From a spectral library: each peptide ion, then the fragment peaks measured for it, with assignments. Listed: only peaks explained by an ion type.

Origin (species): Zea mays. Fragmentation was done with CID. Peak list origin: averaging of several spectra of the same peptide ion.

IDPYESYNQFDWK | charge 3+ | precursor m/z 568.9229
333.180 773 y2
448.205 857 y3
494.182 390 internal-ESYN
535.714 333 y8-NH3^2
595.272 889 y4
690.283 440 y10^2
705.299 999 b6
706.313 349 y5-NH3
723.338 489 y5
738.810 404 y11^2
819.375 538 y6-H2O
820.354 504 y6-NH3
837.377 936 y6
868.345 569 b7
1070.444 331 y8-NH3
1087.477 284 y8
ID confidence: very high